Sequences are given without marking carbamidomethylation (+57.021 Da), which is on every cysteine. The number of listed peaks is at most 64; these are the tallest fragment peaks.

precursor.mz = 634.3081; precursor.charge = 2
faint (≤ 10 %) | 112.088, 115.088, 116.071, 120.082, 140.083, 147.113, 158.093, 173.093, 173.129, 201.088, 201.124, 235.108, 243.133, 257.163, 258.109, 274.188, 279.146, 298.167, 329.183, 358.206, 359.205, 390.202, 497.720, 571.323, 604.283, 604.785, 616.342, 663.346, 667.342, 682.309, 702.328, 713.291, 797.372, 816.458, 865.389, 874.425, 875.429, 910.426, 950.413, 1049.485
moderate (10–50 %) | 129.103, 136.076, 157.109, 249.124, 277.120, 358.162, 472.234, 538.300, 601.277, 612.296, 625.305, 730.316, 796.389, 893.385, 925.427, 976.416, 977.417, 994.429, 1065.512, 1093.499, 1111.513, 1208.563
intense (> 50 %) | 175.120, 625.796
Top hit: RWEEEYTVR
Confidence: very strong, 99%
Mods: none | Monoisotopic mass: 1266.5993 Da | Precursor error: +1.9 ppm | Share of listed intensity explained: 69% | Source protein: Non-homologous end joining factor IFFO1 (IFFO1, Q0D2I5) | Location: 258-266 | Taxon: Homo sapiens | Precursor neutral mass: 1266.602 Da
Annotation: 112.088 immonium R-NH3, 136.076 immonium Y, 157.109 y1-H2O, 158.093 y1-NH3, 173.129 int(TV-CO), 175.120 y1, 201.124 int(TV), 257.163 y2-NH3, 274.188 y2, 358.206 y3-NH3, 472.234 b3, 497.720 b7++, 538.300 y4, 601.277 b4, 625.305 prec-H2O++, 625.796 prec-NH3++, 667.342 y5, 702.328 a5, 713.291 b5-NH3, 730.316 b5, 796.389 y6, 865.389 a6, 893.385 b6, 925.427 y7, 976.416 b7-H2O, 977.417 b7-NH3, 994.429 b7, 1065.512 a8, 1093.499 b8, 1111.513 y8

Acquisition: The sample is from Homo sapiens. The proteins were cleaved with trypsin. The experiment used HCD for fragmentation.